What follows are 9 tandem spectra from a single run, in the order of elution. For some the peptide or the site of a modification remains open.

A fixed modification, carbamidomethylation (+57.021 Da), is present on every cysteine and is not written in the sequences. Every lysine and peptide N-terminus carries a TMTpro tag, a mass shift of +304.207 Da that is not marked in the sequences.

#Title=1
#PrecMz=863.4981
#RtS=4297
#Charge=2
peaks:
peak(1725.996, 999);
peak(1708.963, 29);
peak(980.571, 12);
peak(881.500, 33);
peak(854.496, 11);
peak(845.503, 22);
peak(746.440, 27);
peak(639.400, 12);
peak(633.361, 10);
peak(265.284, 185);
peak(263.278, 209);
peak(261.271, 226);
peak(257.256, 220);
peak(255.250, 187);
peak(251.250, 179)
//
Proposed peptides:
- EQALVNQSTK (prob. 90%)
Formula: C62[13C]14H130N16[15N]4O24
Monoisotopic mass: 1724.9918 Da
Mass error: -5.9 ppm
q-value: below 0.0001
Measured neutral mass: 1724.982 Da
Fragment matches:
1725.996 → precursor
881.500 → y(5)
746.440 → b(4)
845.503 → b(5)
980.571 → y(6)
639.400 → y(3)
854.496 → precursor-18^2
633.361 → b(3)

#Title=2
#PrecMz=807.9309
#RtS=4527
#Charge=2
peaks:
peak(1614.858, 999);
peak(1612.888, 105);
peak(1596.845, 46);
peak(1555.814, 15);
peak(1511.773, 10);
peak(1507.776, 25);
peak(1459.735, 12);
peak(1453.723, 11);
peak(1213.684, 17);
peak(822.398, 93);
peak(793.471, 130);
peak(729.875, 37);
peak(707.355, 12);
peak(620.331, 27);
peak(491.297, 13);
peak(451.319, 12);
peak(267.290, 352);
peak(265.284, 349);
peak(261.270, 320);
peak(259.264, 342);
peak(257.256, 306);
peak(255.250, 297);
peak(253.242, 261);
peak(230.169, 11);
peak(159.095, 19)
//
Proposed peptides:
- WESDPSGTK (prob. 90%)
Formula: C59[13C]14H113N13[15N]4O23
Monoisotopic mass: 1613.8546 Da
Mass error: -4.6 ppm
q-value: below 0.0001
Measured neutral mass: 1613.847 Da
Fragment matches:
1614.858 → precursor
793.471 → y(5)
822.398 → b(4)
620.331 → b(2)
491.297 → b(1)
707.355 → b(3)
451.319 → y(1)

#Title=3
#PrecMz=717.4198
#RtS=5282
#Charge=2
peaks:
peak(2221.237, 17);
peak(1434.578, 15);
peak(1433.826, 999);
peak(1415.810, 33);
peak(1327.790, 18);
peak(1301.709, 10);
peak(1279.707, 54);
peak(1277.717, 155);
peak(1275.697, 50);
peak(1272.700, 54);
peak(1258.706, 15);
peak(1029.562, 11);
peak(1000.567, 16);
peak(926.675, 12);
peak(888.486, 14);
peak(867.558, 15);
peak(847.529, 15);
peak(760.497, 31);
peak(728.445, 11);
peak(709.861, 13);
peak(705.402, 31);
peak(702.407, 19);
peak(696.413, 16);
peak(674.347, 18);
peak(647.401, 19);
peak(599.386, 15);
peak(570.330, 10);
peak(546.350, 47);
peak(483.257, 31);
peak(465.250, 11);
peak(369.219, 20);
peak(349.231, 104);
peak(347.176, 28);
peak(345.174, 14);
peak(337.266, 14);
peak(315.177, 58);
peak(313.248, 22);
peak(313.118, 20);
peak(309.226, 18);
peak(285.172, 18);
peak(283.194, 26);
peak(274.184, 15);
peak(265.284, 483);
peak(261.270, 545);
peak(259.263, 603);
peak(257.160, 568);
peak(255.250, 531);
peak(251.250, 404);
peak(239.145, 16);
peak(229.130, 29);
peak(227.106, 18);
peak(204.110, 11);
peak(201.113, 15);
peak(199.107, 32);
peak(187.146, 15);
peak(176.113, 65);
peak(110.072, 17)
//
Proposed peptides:
- GALTLSSPEVR (prob. 90%)
Formula: C56[13C]7H109N15[15N]2O20
Monoisotopic mass: 1432.8210 Da
Mass error: +2.8 ppm
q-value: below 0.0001
Measured neutral mass: 1432.825 Da
Fragment matches:
1433.826 → precursor
257.160 → y(2)-17
546.350 → b(3)
760.497 → b(5)
483.257 → y(4)-17
647.401 → b(4)
674.347 → y(6)
847.529 → b(6)
274.184 → y(2)
888.486 → y(8)

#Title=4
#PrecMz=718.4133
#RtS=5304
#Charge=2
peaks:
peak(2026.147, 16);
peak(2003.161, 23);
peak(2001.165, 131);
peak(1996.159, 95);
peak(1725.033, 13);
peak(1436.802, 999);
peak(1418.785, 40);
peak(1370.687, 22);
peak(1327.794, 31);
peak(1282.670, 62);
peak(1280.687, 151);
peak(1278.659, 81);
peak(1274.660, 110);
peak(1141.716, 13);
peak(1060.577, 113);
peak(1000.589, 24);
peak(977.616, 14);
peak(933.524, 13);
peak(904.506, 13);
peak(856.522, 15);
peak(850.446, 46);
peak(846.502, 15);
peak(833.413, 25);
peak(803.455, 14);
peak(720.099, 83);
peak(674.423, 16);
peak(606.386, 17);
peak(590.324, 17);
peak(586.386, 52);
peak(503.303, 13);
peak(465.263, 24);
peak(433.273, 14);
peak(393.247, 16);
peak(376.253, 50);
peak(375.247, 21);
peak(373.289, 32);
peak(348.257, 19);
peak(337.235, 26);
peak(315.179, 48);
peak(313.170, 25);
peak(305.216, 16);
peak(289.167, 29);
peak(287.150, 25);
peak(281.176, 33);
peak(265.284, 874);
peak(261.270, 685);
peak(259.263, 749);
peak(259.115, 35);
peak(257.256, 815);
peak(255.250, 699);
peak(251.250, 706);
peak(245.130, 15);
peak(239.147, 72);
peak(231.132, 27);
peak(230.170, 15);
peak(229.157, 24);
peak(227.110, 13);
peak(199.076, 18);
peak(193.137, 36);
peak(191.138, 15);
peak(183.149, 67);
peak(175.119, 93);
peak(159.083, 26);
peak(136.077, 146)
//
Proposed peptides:
- APLPYSQISR (prob. 90%)
Formula: C59[13C]7H107N15[15N]2O18
Monoisotopic mass: 1434.8156 Da
Mass error: -2.4 ppm
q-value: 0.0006
Measured neutral mass: 1434.812 Da
Fragment matches:
136.077 → Y immonium
1060.577 → y(9)
175.119 → y(1)
586.386 → b(3)
376.253 → b(1)
850.446 → y(7)
287.150 → y(5)-17^2
833.413 → y(7)-17
348.257 → a(1)
590.324 → y(5)
305.216 → whole tag
846.502 → b(5)
933.524 → b(6)

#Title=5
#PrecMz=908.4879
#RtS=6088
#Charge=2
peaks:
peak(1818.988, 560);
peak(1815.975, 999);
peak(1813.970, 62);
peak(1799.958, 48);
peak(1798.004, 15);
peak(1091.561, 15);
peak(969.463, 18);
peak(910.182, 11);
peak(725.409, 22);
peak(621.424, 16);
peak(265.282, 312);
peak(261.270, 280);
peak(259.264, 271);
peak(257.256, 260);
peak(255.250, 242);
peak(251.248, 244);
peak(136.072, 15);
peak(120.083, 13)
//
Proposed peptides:
- SAYVSYDFQK (prob. 60%)
Measured neutral mass: 1814.961 Da
Fragment matches:
1815.975 → precursor
725.409 → b(4)
1091.561 → y(6)
120.083 → F immonium

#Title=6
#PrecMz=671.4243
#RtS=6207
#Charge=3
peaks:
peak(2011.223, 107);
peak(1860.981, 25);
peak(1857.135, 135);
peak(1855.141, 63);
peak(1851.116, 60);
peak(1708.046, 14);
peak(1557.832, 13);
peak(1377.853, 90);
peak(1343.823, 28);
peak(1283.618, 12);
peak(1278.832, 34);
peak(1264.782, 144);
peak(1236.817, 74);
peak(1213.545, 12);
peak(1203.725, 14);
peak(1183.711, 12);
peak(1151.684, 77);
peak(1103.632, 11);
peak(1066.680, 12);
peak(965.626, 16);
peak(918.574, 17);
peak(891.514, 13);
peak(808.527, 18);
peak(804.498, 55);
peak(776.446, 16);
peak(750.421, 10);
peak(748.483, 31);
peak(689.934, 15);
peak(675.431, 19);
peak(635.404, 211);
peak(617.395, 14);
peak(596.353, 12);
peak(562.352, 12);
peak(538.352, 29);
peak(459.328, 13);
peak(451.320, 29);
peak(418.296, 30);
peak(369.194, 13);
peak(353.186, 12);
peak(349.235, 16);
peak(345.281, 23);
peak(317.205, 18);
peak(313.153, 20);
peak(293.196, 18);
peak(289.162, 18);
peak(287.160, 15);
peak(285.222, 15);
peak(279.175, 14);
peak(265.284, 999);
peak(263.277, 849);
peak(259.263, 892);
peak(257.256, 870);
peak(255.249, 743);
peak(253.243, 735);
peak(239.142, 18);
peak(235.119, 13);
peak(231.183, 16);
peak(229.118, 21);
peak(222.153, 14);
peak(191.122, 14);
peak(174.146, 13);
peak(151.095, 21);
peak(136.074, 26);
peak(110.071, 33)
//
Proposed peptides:
- LKDEGLLPSK (prob. 90%)
Formula: C73[13C]21H161N15[15N]6O25
Monoisotopic mass: 2011.2499 Da
Mass error: +0.6 ppm
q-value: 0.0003
Measured neutral mass: 2011.251 Da
Fragment matches:
635.404 → y(3)
1264.782 → b(6)
1377.853 → b(7)
1151.684 → b(5)
748.483 → y(4)
418.296 → b(1)
538.352 → y(2)
451.320 → y(1)
965.626 → b(3)
617.395 → y(3)-18

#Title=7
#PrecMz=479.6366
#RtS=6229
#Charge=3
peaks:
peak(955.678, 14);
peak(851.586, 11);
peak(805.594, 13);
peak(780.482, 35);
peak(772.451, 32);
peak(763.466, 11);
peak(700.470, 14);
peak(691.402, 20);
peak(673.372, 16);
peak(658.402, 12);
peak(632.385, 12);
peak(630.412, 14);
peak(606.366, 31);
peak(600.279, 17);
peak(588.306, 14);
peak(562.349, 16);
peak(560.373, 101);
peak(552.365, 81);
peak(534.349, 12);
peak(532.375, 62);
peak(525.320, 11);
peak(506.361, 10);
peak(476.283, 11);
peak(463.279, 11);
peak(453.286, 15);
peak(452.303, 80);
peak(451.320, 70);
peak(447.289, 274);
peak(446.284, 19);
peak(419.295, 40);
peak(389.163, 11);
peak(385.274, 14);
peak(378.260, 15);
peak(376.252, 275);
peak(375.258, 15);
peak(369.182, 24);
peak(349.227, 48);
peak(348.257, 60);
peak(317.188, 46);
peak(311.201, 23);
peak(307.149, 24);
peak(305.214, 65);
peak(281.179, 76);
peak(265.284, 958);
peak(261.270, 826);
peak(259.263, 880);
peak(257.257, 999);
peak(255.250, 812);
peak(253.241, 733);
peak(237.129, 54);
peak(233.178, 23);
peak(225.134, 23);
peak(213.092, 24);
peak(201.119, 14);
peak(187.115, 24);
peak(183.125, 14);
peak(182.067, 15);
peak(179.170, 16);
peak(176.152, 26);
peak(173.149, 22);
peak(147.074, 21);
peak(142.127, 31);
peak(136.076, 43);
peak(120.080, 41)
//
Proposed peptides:
- AALPDLTK (prob. 90%)
Formula: C53[13C]14H115N11[15N]4O18
Monoisotopic mass: 1435.8896 Da
Mass error: -1.1 ppm
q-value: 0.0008
Measured neutral mass: 1435.888 Da
Fragment matches:
376.252 → b(1)
447.289 → b(2)
560.373 → b(3)
552.365 → y(2)
451.320 → y(1)
305.214 → whole tag
532.375 → a(3)
348.257 → a(1)
419.295 → a(2)
780.482 → y(4)
772.451 → b(5)

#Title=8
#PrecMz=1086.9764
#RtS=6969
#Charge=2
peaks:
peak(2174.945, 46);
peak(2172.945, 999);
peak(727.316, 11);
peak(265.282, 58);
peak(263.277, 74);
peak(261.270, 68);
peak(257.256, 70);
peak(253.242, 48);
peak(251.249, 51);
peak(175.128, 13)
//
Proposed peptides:
- IYGPFCECDSFSCAR (prob. 60%)
Measured neutral mass: 2171.938 Da
Fragment matches:
2172.945 → precursor
727.316 → y(6)

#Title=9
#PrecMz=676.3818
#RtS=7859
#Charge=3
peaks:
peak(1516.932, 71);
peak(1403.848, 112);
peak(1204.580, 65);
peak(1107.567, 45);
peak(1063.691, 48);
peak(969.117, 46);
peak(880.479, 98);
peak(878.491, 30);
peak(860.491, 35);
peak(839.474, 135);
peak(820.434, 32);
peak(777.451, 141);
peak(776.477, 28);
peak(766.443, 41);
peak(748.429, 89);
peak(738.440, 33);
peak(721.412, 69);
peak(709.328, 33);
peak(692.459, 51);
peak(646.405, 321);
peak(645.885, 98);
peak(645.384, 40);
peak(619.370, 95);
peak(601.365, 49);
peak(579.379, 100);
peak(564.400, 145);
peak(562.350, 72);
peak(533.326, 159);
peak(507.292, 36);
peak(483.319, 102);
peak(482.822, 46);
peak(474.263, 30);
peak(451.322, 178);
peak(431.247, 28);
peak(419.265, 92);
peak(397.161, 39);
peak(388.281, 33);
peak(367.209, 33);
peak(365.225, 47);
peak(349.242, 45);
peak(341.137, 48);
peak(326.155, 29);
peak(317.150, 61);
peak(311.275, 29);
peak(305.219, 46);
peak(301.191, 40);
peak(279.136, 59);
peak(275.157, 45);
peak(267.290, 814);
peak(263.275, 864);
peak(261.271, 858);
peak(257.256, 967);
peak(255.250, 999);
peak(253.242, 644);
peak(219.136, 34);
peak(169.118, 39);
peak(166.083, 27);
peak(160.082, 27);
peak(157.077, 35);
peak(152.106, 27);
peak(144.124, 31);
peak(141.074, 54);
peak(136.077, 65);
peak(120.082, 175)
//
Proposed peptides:
- DLIMTNDDILQK (prob. 90%)
Formula: C76[13C]14H153N17[15N]4O28S
Monoisotopic mass: 2026.1266 Da
Mass error: -1.5 ppm
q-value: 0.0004
Measured neutral mass: 2026.124 Da
Fragment matches:
646.405 → b(3)
451.322 → y(1)
533.326 → b(2)
777.451 → b(4)
579.379 → y(2)
562.350 → y(2)-17
1204.580 → b(8)-18
692.459 → y(3)
1107.567 → b(7)
860.491 → b(5)-18
878.491 → b(5)

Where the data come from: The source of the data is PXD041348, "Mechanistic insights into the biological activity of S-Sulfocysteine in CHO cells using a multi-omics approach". Sample from Cricetulus griseus. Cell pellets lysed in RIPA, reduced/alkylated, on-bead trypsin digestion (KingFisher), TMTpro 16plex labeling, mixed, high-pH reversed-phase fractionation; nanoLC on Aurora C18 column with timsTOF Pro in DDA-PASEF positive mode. Experimental condition: run type: fraction series; strain: CHO-K1 GS; material: cells; extract: tryptic peptides, high pH reversed-phase fraction; fraction: fraction 3. The peptides come from proteins digested with trypsin. Instrument used: timsTOF Pro.